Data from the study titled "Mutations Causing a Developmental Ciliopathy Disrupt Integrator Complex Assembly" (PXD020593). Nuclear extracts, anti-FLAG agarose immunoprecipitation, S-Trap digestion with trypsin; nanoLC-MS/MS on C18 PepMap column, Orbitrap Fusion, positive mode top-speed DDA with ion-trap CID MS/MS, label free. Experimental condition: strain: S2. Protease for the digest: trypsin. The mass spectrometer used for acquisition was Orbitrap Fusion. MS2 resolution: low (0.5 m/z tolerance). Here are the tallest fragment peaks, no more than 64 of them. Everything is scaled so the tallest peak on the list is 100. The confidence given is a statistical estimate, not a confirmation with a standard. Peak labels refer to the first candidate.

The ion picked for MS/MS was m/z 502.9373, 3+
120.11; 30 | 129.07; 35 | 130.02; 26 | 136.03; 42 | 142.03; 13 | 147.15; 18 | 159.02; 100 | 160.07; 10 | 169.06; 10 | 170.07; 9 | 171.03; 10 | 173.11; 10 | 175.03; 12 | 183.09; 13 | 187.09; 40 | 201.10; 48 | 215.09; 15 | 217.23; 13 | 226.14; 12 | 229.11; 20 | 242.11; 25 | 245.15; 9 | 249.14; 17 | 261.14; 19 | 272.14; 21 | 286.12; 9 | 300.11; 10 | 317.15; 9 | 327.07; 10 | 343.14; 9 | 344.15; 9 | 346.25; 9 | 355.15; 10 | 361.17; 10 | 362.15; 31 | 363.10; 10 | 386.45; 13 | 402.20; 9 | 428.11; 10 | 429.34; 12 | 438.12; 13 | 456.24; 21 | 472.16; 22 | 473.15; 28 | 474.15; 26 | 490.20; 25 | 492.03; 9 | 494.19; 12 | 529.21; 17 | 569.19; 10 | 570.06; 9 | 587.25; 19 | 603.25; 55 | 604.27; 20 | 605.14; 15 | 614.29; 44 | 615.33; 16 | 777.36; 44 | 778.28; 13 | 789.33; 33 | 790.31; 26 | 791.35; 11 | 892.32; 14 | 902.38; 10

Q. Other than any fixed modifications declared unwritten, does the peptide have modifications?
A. None.

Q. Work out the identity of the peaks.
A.
147.15 y1 +K
261.14 y2 +N
362.15 y3 +T
490.20 y4 +Q
603.25 y5 +L
789.33 y6 +W
902.38 y7 +L
215.09 b2 +LT
129.07 y1-18
344.15 y3-18
472.16 y4-18
473.15 y4-17
456.24 b5-18
587.25 b6-18
187.09 a2
159.02 immonium W
363.10 y3 isotope
604.27 y5 isotope

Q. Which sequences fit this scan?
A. LTSTAMLWLQTNK (very strong)

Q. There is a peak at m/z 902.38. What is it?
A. The peak at m/z 902.38 is the ion y7, which here means the last 7 residues (LWLQTNK), charge 1+.